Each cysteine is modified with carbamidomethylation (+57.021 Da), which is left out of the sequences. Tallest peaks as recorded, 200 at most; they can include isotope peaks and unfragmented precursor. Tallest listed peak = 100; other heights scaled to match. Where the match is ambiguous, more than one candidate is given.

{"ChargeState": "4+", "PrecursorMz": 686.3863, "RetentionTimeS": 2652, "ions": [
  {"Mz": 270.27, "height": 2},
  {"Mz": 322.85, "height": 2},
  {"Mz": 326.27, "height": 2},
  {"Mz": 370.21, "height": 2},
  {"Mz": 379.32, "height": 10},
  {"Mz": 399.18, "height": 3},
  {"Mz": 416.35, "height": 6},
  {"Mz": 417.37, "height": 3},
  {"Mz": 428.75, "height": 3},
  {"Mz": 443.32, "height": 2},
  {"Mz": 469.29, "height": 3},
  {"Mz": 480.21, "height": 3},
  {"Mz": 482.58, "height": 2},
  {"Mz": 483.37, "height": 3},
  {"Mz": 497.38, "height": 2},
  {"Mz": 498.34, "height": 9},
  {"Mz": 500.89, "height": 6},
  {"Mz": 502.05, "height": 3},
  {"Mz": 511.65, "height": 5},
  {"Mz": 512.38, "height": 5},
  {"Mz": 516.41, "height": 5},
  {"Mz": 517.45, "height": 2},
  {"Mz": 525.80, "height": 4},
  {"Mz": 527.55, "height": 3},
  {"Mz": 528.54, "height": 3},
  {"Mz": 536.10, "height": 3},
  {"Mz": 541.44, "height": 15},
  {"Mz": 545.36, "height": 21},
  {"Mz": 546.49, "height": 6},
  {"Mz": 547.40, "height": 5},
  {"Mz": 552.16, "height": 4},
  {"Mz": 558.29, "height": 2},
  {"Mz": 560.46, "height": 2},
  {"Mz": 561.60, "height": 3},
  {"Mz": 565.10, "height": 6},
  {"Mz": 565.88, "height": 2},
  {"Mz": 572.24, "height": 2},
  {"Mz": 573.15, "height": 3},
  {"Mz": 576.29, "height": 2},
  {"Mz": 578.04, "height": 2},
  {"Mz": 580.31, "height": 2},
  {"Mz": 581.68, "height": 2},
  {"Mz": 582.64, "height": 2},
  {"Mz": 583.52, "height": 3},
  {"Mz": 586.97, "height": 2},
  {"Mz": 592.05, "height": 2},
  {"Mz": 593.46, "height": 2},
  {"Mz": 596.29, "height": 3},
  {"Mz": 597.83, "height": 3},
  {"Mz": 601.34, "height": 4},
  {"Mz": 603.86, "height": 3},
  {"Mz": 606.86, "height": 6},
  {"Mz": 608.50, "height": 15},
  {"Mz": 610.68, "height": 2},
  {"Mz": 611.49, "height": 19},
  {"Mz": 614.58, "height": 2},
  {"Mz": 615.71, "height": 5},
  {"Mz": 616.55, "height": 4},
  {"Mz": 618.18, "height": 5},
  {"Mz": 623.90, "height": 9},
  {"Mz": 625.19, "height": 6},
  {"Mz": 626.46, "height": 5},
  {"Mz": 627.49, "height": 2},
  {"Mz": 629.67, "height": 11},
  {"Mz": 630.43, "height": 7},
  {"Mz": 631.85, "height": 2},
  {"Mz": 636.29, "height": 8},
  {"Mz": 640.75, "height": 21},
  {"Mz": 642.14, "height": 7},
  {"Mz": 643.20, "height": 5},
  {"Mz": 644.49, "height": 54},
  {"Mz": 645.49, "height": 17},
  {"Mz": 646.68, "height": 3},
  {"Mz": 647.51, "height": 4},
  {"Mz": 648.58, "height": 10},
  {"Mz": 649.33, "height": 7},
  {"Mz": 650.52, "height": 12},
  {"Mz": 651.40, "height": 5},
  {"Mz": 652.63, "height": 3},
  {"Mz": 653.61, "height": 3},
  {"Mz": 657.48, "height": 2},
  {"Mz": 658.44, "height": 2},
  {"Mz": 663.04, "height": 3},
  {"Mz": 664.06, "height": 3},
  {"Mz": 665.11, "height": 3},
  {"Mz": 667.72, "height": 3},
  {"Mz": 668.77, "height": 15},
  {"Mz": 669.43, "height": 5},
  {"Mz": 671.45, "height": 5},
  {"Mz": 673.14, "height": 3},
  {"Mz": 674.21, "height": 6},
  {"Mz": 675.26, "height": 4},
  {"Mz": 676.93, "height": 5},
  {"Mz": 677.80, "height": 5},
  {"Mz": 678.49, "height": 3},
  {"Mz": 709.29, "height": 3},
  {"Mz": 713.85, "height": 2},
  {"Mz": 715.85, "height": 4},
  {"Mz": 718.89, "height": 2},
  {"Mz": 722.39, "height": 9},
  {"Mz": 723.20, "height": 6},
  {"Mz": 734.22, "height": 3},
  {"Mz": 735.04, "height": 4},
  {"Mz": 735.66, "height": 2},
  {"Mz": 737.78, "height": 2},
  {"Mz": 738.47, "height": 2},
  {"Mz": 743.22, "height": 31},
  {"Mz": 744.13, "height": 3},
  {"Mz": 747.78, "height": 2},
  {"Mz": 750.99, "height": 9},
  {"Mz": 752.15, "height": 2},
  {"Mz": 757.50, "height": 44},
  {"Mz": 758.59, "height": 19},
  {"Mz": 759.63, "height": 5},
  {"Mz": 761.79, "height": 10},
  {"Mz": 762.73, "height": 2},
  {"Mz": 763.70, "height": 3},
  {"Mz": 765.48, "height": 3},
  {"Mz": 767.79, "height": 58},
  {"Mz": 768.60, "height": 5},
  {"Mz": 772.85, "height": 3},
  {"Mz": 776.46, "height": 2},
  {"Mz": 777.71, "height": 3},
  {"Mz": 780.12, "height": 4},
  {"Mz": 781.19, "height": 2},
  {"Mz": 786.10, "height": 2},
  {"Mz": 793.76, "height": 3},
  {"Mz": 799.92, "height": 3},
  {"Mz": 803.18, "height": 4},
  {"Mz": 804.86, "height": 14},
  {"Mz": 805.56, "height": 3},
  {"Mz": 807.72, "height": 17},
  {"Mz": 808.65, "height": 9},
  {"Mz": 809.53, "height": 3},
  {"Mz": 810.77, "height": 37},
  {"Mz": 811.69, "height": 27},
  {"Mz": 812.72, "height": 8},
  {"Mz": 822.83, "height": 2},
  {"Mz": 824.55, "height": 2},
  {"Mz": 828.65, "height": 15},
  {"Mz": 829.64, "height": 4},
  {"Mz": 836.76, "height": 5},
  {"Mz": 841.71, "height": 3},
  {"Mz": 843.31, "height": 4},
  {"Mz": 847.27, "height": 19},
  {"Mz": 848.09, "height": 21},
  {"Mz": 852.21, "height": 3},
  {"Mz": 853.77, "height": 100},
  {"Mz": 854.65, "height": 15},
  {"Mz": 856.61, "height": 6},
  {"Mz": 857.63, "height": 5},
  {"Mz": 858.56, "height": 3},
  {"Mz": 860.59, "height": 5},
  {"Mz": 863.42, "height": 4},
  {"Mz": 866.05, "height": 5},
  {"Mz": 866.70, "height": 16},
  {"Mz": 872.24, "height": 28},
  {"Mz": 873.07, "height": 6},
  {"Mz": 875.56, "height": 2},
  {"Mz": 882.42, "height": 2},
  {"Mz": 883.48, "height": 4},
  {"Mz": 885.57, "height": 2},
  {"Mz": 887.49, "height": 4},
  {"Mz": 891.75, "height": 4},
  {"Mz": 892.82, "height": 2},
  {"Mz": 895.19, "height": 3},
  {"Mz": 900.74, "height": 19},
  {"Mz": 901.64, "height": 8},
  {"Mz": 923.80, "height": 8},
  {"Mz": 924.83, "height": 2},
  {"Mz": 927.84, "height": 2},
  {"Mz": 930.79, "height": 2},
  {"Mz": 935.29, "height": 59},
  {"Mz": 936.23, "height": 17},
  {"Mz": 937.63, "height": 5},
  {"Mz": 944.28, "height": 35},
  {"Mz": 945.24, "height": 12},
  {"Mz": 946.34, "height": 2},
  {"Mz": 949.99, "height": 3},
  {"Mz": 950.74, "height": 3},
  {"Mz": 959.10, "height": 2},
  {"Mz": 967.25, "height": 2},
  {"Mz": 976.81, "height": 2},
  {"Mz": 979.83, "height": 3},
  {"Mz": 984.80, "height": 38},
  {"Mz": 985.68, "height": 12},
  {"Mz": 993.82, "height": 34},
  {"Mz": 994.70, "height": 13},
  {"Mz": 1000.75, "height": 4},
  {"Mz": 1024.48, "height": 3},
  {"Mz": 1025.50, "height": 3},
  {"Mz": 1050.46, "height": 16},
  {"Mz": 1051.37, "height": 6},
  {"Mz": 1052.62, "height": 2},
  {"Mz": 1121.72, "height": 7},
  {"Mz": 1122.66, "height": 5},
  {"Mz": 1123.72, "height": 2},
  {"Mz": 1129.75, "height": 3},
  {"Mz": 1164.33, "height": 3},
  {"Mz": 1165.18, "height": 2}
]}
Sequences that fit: {"ALEEPIRQIAHNAGLEGSVIVERLK": 0.99}
Chemical formula: C120H204N36O37
Calculated monoisotopic mass: 2741.5188 Da
Precursor error: -1.0 ppm
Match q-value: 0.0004
Organism: Bacillus subtilis
Fragment matches: y3 = 416.35; y4 = 545.36; y5 = 644.49; y6 = 757.50; y6 2+ = 379.32; y7 = 856.61; y12 2+ = 650.52; y14 2+ = 743.22; y15 3+ = 541.44; y16 2+ = 847.27; y21 3+ = 767.79; y22 3+ = 810.77; y23 3+ = 853.77; b4 = 443.32; b10 = 1121.72; b13 2+ = 722.39; b14 2+ = 750.99; b15 2+ = 807.72; b16 2+ = 872.24; b17 2+ = 900.74; b18 2+ = 944.28; b19 2+ = 993.82; b23 3+ = 828.65; b18-H2O 2+ = 935.29; b19-H2O 2+ = 984.80; b9 or b20 2+ = 1050.46; y4 isotope = 546.49; y5 isotope = 645.49; y6 isotope = 758.59; b10 isotope = 1122.66

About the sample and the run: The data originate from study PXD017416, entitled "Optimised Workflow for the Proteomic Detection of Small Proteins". Source species: Bacillus subtilis subsp. subtilis str. 168. Conditions of this sample: strain: 168 trp+; material: cells (intracellular proteins); extract: Lys-C digest; method: LTQ Orbitrap Elite, CID. Acquired with CID fragmentation. Fragment tolerance: 0.5 m/z.